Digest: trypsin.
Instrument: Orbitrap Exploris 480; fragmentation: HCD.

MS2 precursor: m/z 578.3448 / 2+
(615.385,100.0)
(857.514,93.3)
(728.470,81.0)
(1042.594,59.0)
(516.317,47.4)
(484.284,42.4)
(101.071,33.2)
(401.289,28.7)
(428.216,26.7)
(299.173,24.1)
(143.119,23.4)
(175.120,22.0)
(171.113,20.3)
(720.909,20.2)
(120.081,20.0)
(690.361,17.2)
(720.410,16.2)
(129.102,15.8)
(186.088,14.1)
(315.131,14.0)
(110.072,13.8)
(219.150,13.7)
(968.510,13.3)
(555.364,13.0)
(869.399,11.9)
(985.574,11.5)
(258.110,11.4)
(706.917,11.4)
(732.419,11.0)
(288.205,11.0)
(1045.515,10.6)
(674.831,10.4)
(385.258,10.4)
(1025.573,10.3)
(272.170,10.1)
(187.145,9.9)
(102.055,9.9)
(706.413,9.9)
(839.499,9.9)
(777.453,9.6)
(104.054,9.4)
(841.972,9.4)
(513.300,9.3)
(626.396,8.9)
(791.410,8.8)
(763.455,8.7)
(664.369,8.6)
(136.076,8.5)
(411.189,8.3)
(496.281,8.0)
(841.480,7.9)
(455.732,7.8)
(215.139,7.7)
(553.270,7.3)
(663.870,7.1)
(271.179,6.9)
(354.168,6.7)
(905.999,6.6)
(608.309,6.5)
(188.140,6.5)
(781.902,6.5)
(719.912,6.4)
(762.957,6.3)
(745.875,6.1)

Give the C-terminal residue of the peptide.
Arginine, written R.

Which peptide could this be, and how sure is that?
LGQEIVDILR (confidence 99%)

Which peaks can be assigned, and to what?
{"Imm-Q": 101.071, "Imm-E": 102.055, "a2": 143.119, "b2": 171.113, "y1": 175.120, "int GQ": 186.088, "int QE": 258.110, "a3": 271.179, "y2": 288.205, "b3": 299.173, "int GQE": 315.131, "y3": 401.289, "b4-NH3": 411.189, "b4": 428.216, "y8-H2O^2": 484.284, "y4": 516.317, "y5": 615.385, "y6": 728.470, "y7-H2O": 839.499, "y7": 857.514, "y8": 985.574, "y9-NH3": 1025.573, "y9": 1042.594}

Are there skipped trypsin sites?
Missed sites: 0.

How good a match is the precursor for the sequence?
The mass error is +7.9 ppm, as the calculated m/z is 578.3402.

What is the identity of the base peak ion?
Identity of m/z 615.385: y5 - the last 5 residues (VDILR), charge 1+.